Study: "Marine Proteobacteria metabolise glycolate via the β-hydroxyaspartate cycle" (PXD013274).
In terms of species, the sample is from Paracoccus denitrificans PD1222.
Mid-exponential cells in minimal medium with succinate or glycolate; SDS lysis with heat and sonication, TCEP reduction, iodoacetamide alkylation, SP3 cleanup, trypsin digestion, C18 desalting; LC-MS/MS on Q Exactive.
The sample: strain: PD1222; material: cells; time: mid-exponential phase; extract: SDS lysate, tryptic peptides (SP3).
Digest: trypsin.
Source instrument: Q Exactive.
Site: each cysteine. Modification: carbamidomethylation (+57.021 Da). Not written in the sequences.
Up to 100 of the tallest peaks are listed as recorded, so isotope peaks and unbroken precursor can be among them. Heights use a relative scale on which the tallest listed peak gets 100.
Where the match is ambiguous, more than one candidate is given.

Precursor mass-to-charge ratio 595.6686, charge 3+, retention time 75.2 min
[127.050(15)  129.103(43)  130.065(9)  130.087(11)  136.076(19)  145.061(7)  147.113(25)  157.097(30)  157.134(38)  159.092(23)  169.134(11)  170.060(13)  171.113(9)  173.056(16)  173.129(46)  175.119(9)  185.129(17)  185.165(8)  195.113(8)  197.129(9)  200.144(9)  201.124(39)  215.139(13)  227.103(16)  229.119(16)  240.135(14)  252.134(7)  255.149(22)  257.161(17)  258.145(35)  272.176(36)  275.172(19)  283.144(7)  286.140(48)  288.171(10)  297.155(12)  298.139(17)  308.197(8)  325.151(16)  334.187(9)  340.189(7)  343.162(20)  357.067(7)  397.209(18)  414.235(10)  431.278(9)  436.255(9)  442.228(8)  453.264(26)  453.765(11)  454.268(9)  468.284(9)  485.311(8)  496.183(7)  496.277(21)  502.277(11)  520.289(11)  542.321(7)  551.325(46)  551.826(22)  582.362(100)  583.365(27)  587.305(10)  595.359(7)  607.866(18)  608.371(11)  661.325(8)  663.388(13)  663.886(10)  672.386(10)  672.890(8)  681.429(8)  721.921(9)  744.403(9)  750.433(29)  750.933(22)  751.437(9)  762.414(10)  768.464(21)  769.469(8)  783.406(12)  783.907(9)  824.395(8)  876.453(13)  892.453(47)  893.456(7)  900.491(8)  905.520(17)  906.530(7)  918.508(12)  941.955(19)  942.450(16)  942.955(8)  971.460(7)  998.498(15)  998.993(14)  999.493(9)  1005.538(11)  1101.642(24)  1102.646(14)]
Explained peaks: 582.362 = y5 | 286.140 = b3 | 551.325 = y10++ | 129.103 = y1-H2O | 258.145 = a3 | 750.433 = y14++ | 583.365 = y5 isotope | 453.264 = y8++ | 147.113 = y1 | 1101.642 = y10 | 551.826 = y10++ isotope | 750.933 = y14++ isotope | 768.464 = y7 | 343.162 = b4 | 275.172 = y2 | 607.866 = y11++ | 905.520 = y8 | 257.161 = y2-H2O | 173.056 = b2 | 325.151 = b4-H2O | 1102.646 = y10 isotope | 663.388 = y12-H2O++ | 130.087 = y1-NH3 | 608.371 = y11++ isotope | 453.765 = y8++ isotope | 520.289 = int(PVHSV) | 663.886 = y12-H2O++ isotope | 414.235 = a5 | 672.386 = y12++ | 454.268 = y8++ 2nd isotope | 468.284 = y4-NH3 | 334.187 = int(PVH) | 751.437 = y14++ 2nd isotope | 436.255 = int(PPIQ) | 721.921 = y13++ | 308.197 = int(PPI) | 485.311 = y4 | 681.429 = y6 | 672.890 = y12++ isotope | 769.469 = y7 isotope | 442.228 = b5 | 145.061 = a2 | 340.189 = int(ELP) | 906.530 = y8 isotope | 542.321 = y10-H2O++
ID: GDLGVELPVHSVPPIQK
Confidence: almost certain
Runners-up: none found
Modifications: none | Monoisotopic mass: 1783.9832 Da | Precursor error: +0.4 ppm | Matched intensity: 50% | Bonds covered: 13 of 16 | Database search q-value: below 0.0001 | Organism: Paracoccus denitrificans | Neutral mass: 1783.984 Da | Order taken from the database: G1-D2, P8-V9, P14-I15